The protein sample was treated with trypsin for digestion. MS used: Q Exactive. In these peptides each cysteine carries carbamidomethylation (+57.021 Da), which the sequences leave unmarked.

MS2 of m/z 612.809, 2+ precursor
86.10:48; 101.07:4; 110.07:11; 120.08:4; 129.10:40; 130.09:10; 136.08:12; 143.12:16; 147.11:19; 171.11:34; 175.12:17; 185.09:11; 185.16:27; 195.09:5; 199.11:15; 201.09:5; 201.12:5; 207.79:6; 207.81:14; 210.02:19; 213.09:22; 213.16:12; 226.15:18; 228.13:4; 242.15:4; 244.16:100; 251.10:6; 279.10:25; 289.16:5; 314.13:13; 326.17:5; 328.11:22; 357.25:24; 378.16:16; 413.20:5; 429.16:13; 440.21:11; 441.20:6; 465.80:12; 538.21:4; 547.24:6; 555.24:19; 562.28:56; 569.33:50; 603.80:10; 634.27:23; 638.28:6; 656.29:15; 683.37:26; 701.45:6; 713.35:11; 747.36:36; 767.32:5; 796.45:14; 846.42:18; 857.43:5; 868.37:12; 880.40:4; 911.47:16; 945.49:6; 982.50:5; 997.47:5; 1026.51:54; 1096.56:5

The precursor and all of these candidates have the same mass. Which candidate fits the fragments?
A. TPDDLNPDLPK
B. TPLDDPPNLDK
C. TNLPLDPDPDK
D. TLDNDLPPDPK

Which one? A, TPDDLNPDLPK.

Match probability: 99%
Fragment matches: 86.10 Imm-L/I, 129.10 y1-H2O, 130.09 y1-NH3, 147.11 y1, 171.11 a2, 185.09 int(PD-CO), 199.11 b2, 213.09 int(PD), 226.15 y2-H2O, 228.13 int(LN), 244.16 y2, 314.13 b3, 326.17 int(PDL), 328.11 int(PDD), 357.25 y3, 429.16 b4, 440.21 int(DLNP), 441.20 int(PDDL), 555.24 int(PDDLN), 562.28 y10++, 569.33 y5, 603.80 p-H2O++, 638.28 b6-H2O, 656.29 b6, 683.37 y6, 796.45 y7, 868.37 b8, 911.47 y8, 1026.51 y9